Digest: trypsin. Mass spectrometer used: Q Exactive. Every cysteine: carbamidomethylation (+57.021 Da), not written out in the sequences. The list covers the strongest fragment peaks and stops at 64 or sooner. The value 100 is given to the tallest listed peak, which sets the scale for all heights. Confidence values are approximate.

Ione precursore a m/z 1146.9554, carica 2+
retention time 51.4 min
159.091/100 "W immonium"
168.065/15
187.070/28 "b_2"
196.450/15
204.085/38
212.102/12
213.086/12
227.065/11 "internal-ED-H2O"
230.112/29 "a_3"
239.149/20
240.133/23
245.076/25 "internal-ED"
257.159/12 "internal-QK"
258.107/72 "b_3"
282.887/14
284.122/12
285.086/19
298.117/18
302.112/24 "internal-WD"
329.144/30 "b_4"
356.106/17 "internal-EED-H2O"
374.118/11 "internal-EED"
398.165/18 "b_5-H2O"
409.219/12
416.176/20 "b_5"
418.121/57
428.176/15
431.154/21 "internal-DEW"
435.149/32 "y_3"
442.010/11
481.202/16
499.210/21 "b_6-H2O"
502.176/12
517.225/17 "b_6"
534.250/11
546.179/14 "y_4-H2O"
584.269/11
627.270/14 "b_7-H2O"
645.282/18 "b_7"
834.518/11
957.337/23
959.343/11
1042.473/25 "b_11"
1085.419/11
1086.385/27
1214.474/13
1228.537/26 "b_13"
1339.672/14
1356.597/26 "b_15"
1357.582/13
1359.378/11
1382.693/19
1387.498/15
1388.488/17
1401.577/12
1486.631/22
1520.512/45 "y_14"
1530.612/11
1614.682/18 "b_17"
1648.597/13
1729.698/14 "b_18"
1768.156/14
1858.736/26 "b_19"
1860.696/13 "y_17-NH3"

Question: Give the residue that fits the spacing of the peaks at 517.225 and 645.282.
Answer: The peaks are 128.057 apart, matching glutamine (Q) with residue mass 128.059.

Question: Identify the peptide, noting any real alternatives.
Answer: {"ADAASTQKPGDGEGAEEDEWDD": "99%"}